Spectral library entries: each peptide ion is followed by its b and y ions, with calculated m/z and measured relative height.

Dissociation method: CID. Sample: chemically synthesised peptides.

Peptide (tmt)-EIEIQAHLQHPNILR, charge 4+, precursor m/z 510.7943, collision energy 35
	175.119 [6] "y1"
	288.203 [8] "y2"
	306.695 [100] "y5++"
	330.866 [1] "y8+++"
	359.213 [4] "b1"
	375.224 [5] "y6++"
	376.553 [12] "y9+++"
	400.232 [10] "y10+++"
	401.287 [21] "y3"
	439.254 [2] "y7++"
	442.918 [2] "y11+++"
	472.297 [11] "b2"
	476.931 [10] "b10+++"
	480.613 [25] "y12+++"
	495.796 [22] "y8++"
	515.330 [24] "y4"
	523.627 [2] "y13+++"
	525.793 [16] "b7++"
	547.297 [12] "b12+++"
	561.321 [4] "y14+++"
	564.325 [47] "y9++"
	582.335 [20] "b8++"
	584.991 [6] "b13+++"
	599.844 [62] "y10++"
	601.339 [72] "b3"
	612.383 [32] "y5"
	622.686 [4] "b14+++"
	646.364 [66] "b9++"
	663.873 [19] "y11++"
	714.424 [90] "b4"
	720.415 [5] "y12++"
	749.442 [7] "y6"
	842.482 [7] "b5"
	877.500 [6] "y7"
	913.519 [7] "b6"
	990.584 [2] "y8"
	1050.578 [1] "b7"
	1163.662 [2] "b8"

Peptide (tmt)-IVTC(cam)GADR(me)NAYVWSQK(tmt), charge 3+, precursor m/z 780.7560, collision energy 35
	343.254 [19] "b1"
	376.276 [20] "y1"
	389.226 [1] "y4++"
	442.323 [14] "b2"
	504.334 [15] "y2"
	543.370 [7] "b3"
	558.805 [6] "b8++"
	591.366 [36] "y3"
	612.832 [2] "y8++"
	615.827 [9] "b9++"
	651.345 [15] "b10++"
	697.891 [100] "y9++"
	703.401 [6] "b4"
	732.877 [42] "b11++"
	755.404 [2] "y10++"
	760.422 [25] "b5"
	782.411 [3] "b12++"
	790.923 [1] "y11++"
	819.433 [11] "y12++"
	831.460 [9] "b6"
	875.451 [15] "b13++"
	876.514 [26] "y5"
	899.449 [12] "y13++"
	918.967 [13] "b14++"
	946.487 [49] "b7"
	949.973 [39] "y14++"
	982.996 [10] "b15++"
	999.507 [82] "y15++"
	1039.577 [13] "y6"
	1110.615 [7] "y7"
	1224.657 [7] "y8"
	1301.683 [1] "b10"
	1394.774 [2] "y9"
	1464.747 [2] "b11"
	1563.815 [4] "b12"

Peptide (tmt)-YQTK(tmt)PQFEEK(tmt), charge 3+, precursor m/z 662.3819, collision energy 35
	376.276 [17] "y1"
	393.234 [14] "b1"
	455.248 [1] "y5++"
	490.302 [100] "b4++"
	503.774 [6] "y6++"
	505.318 [22] "y2"
	521.292 [13] "b2"
	538.829 [3] "b5++"
	602.858 [35] "b6++"
	622.340 [8] "b3"
	634.361 [17] "y3"
	676.392 [10] "b7++"
	682.403 [9] "y7++"
	732.927 [27] "y8++"
	740.914 [39] "b8++"
	781.429 [21] "y4"
	796.956 [24] "y9++"
	805.435 [18] "b9++"
	909.488 [3] "y5"
	979.598 [10] "b4"
	1006.541 [62] "y6"

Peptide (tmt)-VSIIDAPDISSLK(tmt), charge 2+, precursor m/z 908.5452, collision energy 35
	329.239 [8] "b1"
	376.276 [8] "y1"
	416.271 [10] "b2"
	489.360 [3] "y2"
	529.355 [18] "b3"
	530.316 [1] "y8++"
	576.392 [5] "y3"
	642.439 [16] "b4"
	663.424 [10] "y4"
	757.466 [100] "b5"
	776.508 [31] "y5"
	828.503 [33] "b6"
	891.535 [4] "y6"
	988.588 [44] "y7"
	1040.583 [23] "b8"
	1059.625 [83] "y8"
	1153.667 [5] "b9"
	1174.652 [28] "y9"
	1240.699 [2] "b10"
	1287.736 [20] "y10"
	1327.731 [2] "b11"
	1400.820 [4] "y11"
	1440.815 [4] "b12"
	1487.852 [15] "y12"

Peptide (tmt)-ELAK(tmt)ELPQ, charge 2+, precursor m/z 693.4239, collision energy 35
	244.129 [8] "y2"
	359.213 [3] "b1"
	450.800 [5] "b4++"
	472.297 [3] "b2"
	515.321 [43] "b5++"
	543.334 [3] "b3"
	571.863 [100] "b6++"
	620.389 [13] "b7++"
	843.514 [3] "y5"
	900.592 [1] "b4"
	914.551 [3] "y6"
	1027.635 [5] "y7"
	1029.635 [6] "b5"
	1142.719 [18] "b6"

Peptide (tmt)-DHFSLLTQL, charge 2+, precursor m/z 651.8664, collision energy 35
	260.160 [8] "y2"
	345.197 [4] "b1"
	358.682 [3] "b4++"
	361.208 [15] "y3"
	415.224 [17] "b5++"
	471.766 [26] "b6++"
	474.292 [6] "y4"
	479.771 [3] "y8++"
	482.256 [5] "b2"
	522.290 [21] "b7++"
	586.319 [100] "b8++"
	629.324 [62] "b3"
	674.408 [2] "y6"
	716.357 [7] "b4"
	821.477 [2] "y7"
	829.441 [19] "b5"
	942.525 [47] "b6"
	958.536 [4] "y8"
	1043.572 [21] "b7"

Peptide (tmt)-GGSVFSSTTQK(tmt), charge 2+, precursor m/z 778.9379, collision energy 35
	287.192 [8] "b1"
	344.213 [10] "b2"
	376.276 [54] "y1"
	431.245 [56] "b3"
	504.334 [29] "y2"
	530.314 [63] "b4"
	605.382 [37] "y3"
	635.846 [2] "y10++"
	677.382 [65] "b5"
	706.430 [35] "y4"
	764.414 [40] "b6"
	793.462 [39] "y5"
	851.446 [23] "b7"
	880.494 [84] "y6"
	952.494 [17] "b8"
	1027.562 [100] "y7"
	1053.541 [18] "b9"
	1126.631 [22] "y8"
	1181.600 [35] "b10"
	1213.663 [10] "y9"
	1270.684 [13] "y10"

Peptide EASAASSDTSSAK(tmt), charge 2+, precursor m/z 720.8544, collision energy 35
	288.119 [4] "b3"
	359.156 [6] "b4"
	376.276 [79] "y1"
	430.193 [14] "b5"
	447.313 [60] "y2"
	506.261 [2] "y8++"
	517.225 [1] "b6"
	534.345 [96] "y3"
	541.780 [3] "y9++"
	577.299 [9] "y10++"
	604.257 [10] "b7"
	620.815 [35] "y11++"
	621.377 [66] "y4"
	656.333 [9] "y12++"
	820.332 [16] "b9"
	837.452 [66] "y6"
	907.364 [18] "b10"
	924.484 [66] "y7"
	994.396 [21] "b11"
	1011.516 [100] "y8"
	1065.433 [27] "b12"
	1082.553 [32] "y9"
	1153.590 [6] "y10"

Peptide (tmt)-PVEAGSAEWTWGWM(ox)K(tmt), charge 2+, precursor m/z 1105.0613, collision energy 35
	376.276 [20] "y1"
	426.291 [21] "b2"
	523.311 [9] "y2"
	555.334 [66] "b3"
	620.313 [3] "y7++"
	626.371 [38] "b4"
	683.393 [25] "b5"
	684.834 [6] "y8++"
	709.390 [8] "y3"
	766.412 [30] "y4"
	770.425 [34] "b6"
	841.462 [39] "b7"
	941.953 [1] "y14++"
	952.491 [32] "y5"
	970.504 [100] "b8"
	1053.539 [28] "y6"
	1156.584 [47] "b9"
	1239.618 [58] "y7"
	1257.631 [45] "b10"
	1368.661 [19] "y8"
	1439.698 [14] "y9"
	1443.711 [19] "b11"
	1500.732 [22] "b12"
	1526.730 [9] "y10"
	1583.751 [20] "y11"
	1654.789 [21] "y12"
	1686.811 [23] "b13"
	1783.831 [10] "y13"
	1833.847 [9] "b14"
	1882.900 [1] "y14"

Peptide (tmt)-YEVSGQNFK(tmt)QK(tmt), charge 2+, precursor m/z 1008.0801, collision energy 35
	376.276 [25] "y1"
	393.234 [24] "b1"
	504.334 [19] "y2"
	522.276 [96] "b2"
	561.855 [5] "y5++"
	621.345 [54] "b3"
	625.885 [3] "y6++"
	654.395 [11] "y7++"
	697.911 [21] "y8++"
	708.377 [33] "b4"
	747.446 [36] "y9++"
	756.417 [20] "b9++"
	765.398 [13] "b5"
	811.967 [30] "y10++"
	820.446 [36] "b10++"
	861.592 [39] "y3"
	893.457 [39] "b6"
	1122.703 [42] "y5"
	1154.568 [24] "b8"
	1250.762 [14] "y6"
	1307.784 [51] "y7"
	1394.816 [100] "y8"
	1493.884 [67] "y9"
	1511.826 [35] "b9"
	1622.927 [31] "y10"
	1639.884 [42] "b10"

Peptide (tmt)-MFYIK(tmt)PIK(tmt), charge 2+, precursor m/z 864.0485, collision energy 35
	361.211 [20] "b1"
	376.276 [46] "y1"
	472.339 [8] "y4++"
	489.360 [9] "y2"
	508.279 [26] "b2"
	528.881 [8] "y5++"
	571.346 [16] "b5++"
	586.413 [100] "y3"
	610.413 [13] "y6++"
	619.872 [3] "b6++"
	671.342 [44] "b3"
	676.414 [20] "b7++"
	683.947 [26] "y7++"
	784.427 [51] "b4"
	943.670 [62] "y4"
	1056.755 [29] "y5"
	1141.684 [71] "b5"
	1219.818 [20] "y6"
	1238.737 [2] "b6"
	1351.821 [16] "b7"
	1366.886 [18] "y7"

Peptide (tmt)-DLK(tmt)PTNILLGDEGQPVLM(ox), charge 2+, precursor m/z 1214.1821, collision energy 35
	345.197 [2] "b1"
	458.281 [2] "b2"
	475.258 [26] "y4"
	660.339 [1] "y6"
	733.971 [13] "b9++"
	762.482 [2] "b10++"
	789.381 [3] "y7"
	815.539 [28] "b3"
	819.995 [39] "b11++"
	884.516 [17] "b12++"
	904.408 [2] "y8"
	913.027 [11] "b13++"
	961.430 [5] "y9"
	977.057 [84] "b14++"
	1013.640 [3] "b5"
	1025.583 [13] "b15++"
	1075.117 [100] "b16++"
	1127.682 [8] "b6"
	1131.659 [83] "b17++"
	1187.598 [4] "y11"
	1240.767 [14] "b7"
	1353.851 [21] "b8"
	1466.935 [33] "b9"
	1523.956 [6] "b10"
	1612.825 [5] "y15"
	1638.983 [20] "b11"
	1768.026 [7] "b12"
	1825.047 [4] "b13"
	1953.106 [40] "b14"

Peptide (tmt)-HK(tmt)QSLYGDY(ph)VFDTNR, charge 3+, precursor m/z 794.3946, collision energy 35
	289.162 [3] "y2"
	362.747 [6] "b2++"
	367.229 [5] "b1"
	376.190 [15] "y6++"
	390.210 [39] "y3"
	426.776 [13] "b3++"
	470.292 [21] "b4++"
	497.705 [1] "y7++"
	505.237 [8] "y4"
	526.834 [35] "b5++"
	583.729 [1] "y9++"
	608.366 [55] "b6++"
	636.877 [15] "b7++"
	652.305 [12] "y5"
	665.261 [2] "y10++"
	694.390 [52] "b8++"
	721.803 [7] "y11++"
	724.487 [8] "b2"
	751.373 [14] "y6"
	765.319 [11] "y12++"
	815.905 [18] "b9++"
	829.348 [4] "y13++"
	852.546 [3] "b3"
	865.439 [11] "b10++"
	938.974 [9] "b11++"
	939.578 [15] "b4"
	994.403 [30] "y7"
	996.487 [100] "b12++"
	1007.977 [16] "y14++"
	1047.011 [5] "b13++"
	1052.662 [5] "b5"
	1104.032 [21] "b14++"
	1109.430 [5] "y8"
	1166.451 [22] "y9"
	1215.725 [2] "b6"
	1272.746 [1] "b7"
	1329.515 [11] "y10"
	1442.599 [4] "y11"
	1529.631 [3] "y12"

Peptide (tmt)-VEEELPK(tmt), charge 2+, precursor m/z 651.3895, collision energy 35
	329.239 [20] "b1"
	376.276 [18] "y1"
	458.281 [27] "b2"
	473.328 [100] "y2"
	586.413 [27] "y3"
	587.324 [40] "b3"
	715.455 [18] "y4"
	716.366 [71] "b4"
	829.450 [63] "b5"
	844.498 [21] "y5"
	926.503 [3] "b6"
	973.540 [27] "y6"